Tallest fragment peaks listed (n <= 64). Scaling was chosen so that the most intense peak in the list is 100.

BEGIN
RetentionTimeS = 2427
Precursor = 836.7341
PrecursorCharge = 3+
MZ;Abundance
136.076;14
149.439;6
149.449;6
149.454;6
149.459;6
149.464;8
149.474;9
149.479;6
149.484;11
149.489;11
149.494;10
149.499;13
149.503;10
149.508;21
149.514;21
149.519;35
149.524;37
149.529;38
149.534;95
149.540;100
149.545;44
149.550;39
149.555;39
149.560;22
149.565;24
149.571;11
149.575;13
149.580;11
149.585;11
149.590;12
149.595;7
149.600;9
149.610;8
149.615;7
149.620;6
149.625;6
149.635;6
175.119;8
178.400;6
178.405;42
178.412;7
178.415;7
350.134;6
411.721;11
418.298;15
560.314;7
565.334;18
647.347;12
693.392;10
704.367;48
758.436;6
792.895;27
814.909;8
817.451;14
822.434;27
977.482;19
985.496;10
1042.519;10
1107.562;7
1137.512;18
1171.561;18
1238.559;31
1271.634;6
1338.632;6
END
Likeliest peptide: (+304.21)-IM(+15.99)QEYGEVTC(+57.02)C(+57.02)LGSSANLR, very high, 99%
Chemical formula: C97[13C]7H171N27[15N]2O36S3
Theoretical neutral mass: 2507.1779 Da
Mass error: +1.0 ppm
Intensity explained: 26%
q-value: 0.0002
Taxon: Homo sapiens
Neutral mass: 2507.180 Da
Residues the ladder does not order: S15-L18
Ion assignments: 175.12 [y1] | 560.31 [y5] | 647.35 [y6] | 704.37 [y7] | 817.45 [y8] | 977.48 [y9] | 1137.51 [y10] | 1238.56 [y11] | 418.30 [b1] | 565.33 [b2] | 693.39 [b3] | 822.43 [b4] | 985.50 [b5] | 1042.52 [b6] | 1171.56 [b7] | 758.44 [b4-CH4SO] | 1107.56 [b7-CH4SO] | 350.13 [EYG internal] | 136.08 [imm. Y]

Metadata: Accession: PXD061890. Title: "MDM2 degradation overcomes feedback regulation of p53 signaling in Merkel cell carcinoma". Source organism: Homo sapiens. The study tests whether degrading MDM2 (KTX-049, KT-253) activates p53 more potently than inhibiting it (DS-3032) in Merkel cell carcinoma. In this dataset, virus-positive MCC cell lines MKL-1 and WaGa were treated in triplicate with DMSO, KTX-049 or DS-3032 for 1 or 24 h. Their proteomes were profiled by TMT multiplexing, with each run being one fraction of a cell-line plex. The proteins had been digested by trypsin. The mass spectrometer used was Orbitrap Fusion Lumos, with HCD as the fragmentation method.